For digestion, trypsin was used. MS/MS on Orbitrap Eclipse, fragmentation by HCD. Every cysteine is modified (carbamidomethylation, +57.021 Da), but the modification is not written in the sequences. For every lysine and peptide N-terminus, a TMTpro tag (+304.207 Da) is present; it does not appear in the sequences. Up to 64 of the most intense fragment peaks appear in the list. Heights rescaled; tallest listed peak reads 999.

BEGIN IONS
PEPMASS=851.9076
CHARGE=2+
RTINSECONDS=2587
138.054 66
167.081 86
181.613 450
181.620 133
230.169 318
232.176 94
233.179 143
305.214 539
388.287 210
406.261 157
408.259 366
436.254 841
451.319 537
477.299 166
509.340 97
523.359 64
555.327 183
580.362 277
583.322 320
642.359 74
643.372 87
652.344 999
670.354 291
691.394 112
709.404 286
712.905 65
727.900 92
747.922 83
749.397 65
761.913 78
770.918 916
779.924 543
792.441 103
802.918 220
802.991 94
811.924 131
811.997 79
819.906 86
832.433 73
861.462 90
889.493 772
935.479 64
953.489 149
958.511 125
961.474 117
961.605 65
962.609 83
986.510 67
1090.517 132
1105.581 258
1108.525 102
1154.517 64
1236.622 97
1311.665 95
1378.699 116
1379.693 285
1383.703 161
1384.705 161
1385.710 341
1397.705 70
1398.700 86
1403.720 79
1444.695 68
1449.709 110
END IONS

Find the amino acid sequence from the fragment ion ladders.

With a charge of 2+, the precursor at m/z 851.9076 amounts to 1701.801 Da as a neutral molecule.

y series, C-terminal end first, starting from the mass of water plus a proton (19.018):
y1 451.319: +432.301 = K(+304.21)
y2 580.362: +129.043 = E
y3 709.404: +129.042 = E
y5 953.489: +244.085 = a gap that may be D + E, or M(+15.99) + P (this step gives no order)
Step from the final y ion to the whole peptide (MH+): 749.32 = an open gap

In the b series, reading runs from the N-terminus and begins at a proton (1.007):
b1 436.254: +435.247 = M with the terminal +304.21
b2 583.322: +147.068 = F

Joining the ladders at b 583.322 and y 953.489: 167.00 = S(+79.97)

That gives MFS(+79.97)[244.085]EEK; these steps do not settle the rest.

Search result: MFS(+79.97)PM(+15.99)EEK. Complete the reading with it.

PM(+15.99) accounts for the 244.085 gap (calc. 244.088).
The whole peptide comes to 1701.800 Da, against 1701.801 measured.

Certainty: very strong
Annotation:
- 451.32: y1
- 580.36: y2
- 709.40: y3
- 953.49: y5
- 436.25: b1
- 583.32: b2
- 691.39: y3-H2O
- 792.44: y4-CH4SO
- 889.49: y5-CH4SO
- 935.48: y5-H2O
- 652.34: b3-H3PO4
- 749.40: b4-H3PO4
- 1154.52: b7-H3PO4
- 408.26: a1
- 555.33: a2
- 802.92: prec-H3PO4^2
- 819.91: prec-CH4SO^2
- 305.21: whole tag